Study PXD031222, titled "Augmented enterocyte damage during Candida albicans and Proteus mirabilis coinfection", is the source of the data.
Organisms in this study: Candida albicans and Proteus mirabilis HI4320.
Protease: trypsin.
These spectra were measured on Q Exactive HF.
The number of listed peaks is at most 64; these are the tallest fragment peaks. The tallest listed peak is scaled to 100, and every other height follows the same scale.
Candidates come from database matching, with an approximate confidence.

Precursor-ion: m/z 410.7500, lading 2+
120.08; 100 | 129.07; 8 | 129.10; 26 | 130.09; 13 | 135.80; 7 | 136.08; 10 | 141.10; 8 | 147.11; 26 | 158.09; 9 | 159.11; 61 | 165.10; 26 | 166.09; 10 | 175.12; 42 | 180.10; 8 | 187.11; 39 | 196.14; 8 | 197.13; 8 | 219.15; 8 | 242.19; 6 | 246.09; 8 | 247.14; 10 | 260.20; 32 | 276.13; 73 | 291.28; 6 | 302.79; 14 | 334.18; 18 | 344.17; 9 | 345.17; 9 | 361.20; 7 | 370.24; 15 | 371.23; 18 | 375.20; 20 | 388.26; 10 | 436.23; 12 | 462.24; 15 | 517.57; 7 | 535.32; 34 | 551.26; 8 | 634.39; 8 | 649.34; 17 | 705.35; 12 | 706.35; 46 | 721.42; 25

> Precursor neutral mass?
819.485 Da; that is (m/z − 1.00728) times 2.

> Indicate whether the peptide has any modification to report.
No, there is none to report.

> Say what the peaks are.
mz,ion
147.11,y(1) +K
260.20,y(2) +I
388.26,y(3) +Q
535.32,y(4) +F
634.39,y(5) +V
721.42,y(6) +S
187.11,b(2) +VS
129.10,y(1)-H2O
130.09,y(1)-NH3
242.19,y(2)-H2O
370.24,y(3)-H2O
371.23,y(3)-NH3
159.11,a(2)
219.15,VF-CO internal
247.14,VF internal
276.13,FQ internal
334.18,SVF internal
375.20,VFQ internal
462.24,SVFQ internal
120.08,immonium F

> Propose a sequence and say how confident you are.
1) VSVFQIK (confident, 99%)

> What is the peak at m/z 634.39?
m/z 634.39 is labelled y(5), which refers to the last 5 residues (VFQIK), charge 1+.

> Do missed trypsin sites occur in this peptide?
No.

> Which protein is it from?
Methyl-accepting chemotaxis protein (PMI2380, B4EW68, Proteus mirabilis), residues 503 to 509.

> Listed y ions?
y1, y2, y3, y4, y5 and y6.